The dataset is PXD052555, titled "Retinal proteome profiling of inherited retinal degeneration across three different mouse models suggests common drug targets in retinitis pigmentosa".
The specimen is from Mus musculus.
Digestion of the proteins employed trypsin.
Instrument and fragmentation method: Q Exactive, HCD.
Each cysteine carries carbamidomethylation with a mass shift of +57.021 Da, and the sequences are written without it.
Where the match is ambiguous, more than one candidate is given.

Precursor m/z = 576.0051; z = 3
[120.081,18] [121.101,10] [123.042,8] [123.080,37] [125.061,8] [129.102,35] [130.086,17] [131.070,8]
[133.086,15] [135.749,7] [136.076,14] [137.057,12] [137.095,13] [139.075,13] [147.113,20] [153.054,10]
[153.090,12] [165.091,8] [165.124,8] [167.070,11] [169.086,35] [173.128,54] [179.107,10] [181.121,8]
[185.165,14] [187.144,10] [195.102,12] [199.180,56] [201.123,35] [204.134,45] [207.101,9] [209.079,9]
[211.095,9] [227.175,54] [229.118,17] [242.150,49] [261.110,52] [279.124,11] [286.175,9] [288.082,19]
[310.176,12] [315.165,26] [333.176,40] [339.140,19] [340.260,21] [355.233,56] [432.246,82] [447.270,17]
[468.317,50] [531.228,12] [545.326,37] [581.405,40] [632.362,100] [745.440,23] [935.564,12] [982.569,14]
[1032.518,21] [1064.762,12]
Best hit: LIIQLLDGDLSLVEGK (almost certain)
Modified residues: none
Calculated monoisotopic mass: 1724.9924 Da
Precursor error: +0.6 ppm
Matched intensity: 64%
Source protein: Interphotoreceptor matrix proteoglycan 1 (Impg1, Q8R1W8)
Position in protein: 360-375
Measured neutral mass: 1724.993 Da
Residues whose order the peaks leave open: D7-D9
What each peak is:
632.362 y6
432.246 y4
355.233 int(IIQ)
199.180 a2
173.128 int(LS-CO)
227.175 b2
468.317 b4
242.150 int(IQ)
204.134 y2
581.405 b5
333.176 y3
545.326 y5
201.123 int(LS)
129.102 y1-H2O
315.165 y3-H2O
745.440 y7
1032.518 y10
340.260 b3
147.113 y1
288.082 int(DGD)
229.118 int(LD)
130.086 y1-NH3